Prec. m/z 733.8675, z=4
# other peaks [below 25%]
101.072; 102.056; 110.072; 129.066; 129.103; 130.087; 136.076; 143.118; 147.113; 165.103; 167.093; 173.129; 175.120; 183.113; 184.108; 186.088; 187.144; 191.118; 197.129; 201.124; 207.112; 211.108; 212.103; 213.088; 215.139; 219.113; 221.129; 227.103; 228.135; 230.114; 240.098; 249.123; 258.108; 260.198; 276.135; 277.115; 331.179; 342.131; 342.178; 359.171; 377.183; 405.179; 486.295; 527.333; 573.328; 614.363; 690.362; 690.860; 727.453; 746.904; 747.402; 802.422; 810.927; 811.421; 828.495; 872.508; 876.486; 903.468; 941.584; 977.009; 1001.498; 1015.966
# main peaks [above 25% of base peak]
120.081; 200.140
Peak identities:
147.113 y1 +K
260.198 y2 +I
486.295 y4 +PE
573.328 y5 +S
1001.498 y9
690.362 y12^2+ +LAH[Carbamidomethyl]
746.904 y13^2+ +L
810.927 y14^2+ +Q
903.468 y16^2+ +GQ
977.009 y17^2+ +F
129.066 b2 +AG
230.114 b3 +T
377.183 b4 +F
129.103 y1-H2O
130.087 y1-NH3
802.422 y14-NH3^2+
212.103 b3-H2O
359.171 b4-H2O
101.072 a2
186.088 internal GQ
191.118 internal AF-CO
219.113 internal AF
221.129 internal TF-CO
227.103 internal PE
240.098 internal EQ-H2O
249.123 internal TF
258.108 internal EQ
276.135 internal FQ
405.179 internal FEQ
102.056 E immonium
110.072 H immonium
120.081 F immonium
136.076 Y immonium
690.860 y12^2+ isotope
747.402 y13^2+ isotope
Shortlist:
  AGTFQAFEQFGQQLLAH[Carbamidomethyl]GHYASPEIK | toss-up
  AGTFQAFEQFGQQLLAHGH[Carbamidomethyl]YASPEIK | long shot
Observed mass: 2931.441 Da

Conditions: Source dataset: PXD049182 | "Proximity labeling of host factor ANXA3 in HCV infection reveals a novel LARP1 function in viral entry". Protease: trypsin. For these measurements the instrument was Q Exactive and fragmentation was done by HCD.